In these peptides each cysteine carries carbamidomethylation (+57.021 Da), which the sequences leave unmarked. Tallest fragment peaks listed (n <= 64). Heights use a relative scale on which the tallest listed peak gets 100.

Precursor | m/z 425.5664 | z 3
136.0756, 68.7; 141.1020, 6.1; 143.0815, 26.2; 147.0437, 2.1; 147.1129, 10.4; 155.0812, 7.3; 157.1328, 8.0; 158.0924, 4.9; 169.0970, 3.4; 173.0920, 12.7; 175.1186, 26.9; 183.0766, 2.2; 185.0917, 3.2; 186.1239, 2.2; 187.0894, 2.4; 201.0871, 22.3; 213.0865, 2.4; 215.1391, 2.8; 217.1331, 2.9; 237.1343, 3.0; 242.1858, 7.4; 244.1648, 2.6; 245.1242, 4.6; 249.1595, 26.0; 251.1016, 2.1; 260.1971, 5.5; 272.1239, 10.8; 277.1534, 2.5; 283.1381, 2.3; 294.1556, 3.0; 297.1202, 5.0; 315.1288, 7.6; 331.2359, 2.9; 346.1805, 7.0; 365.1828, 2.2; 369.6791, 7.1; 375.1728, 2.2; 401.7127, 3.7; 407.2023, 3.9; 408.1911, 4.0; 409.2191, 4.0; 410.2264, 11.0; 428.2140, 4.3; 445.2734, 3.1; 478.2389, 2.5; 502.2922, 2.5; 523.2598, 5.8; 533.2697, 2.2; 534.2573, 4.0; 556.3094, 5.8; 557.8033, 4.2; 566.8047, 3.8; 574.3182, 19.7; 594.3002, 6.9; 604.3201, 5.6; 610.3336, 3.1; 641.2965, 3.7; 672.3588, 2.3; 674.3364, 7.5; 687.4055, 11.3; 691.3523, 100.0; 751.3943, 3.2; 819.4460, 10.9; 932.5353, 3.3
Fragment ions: 175.1186 (y1), 409.2191 (y3), 523.2598 (y4), 594.3002 (y5), 691.3523 (y6), 346.1805 (y6^2), 819.4460 (y7), 410.2264 (y7^2), 932.5353 (y8), 502.2922 (y9^2), 566.8047 (y10^2), 143.0815 (b2), 272.1239 (b3), 158.0924 (y1-NH3), 401.7127 (y7-NH3^2), 557.8033 (y10-H2O^2), 141.1020 (PA-CO internal), 169.0970 (PA internal), 173.0920 (AE-CO internal), 183.0766 (AE-H2O internal), 201.0871 (AE internal), 242.1858 (LK internal), 283.1381 (PAN internal)
Likeliest peptide: AAEALKPANSFR, 0.99
Mods: none
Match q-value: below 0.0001

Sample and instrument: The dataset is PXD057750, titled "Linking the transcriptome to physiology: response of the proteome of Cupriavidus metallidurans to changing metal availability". This one is from Cupriavidus metallidurans CH34. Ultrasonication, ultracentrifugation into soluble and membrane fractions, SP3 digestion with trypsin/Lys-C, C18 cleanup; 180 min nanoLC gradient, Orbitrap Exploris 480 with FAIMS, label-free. Experimental condition: medium: Tris-buffered mineral salt medium with sodium gluconate. The enzyme used for digestion was trypsin. Fragmentation by HCD; spectra measured on Orbitrap Exploris 480.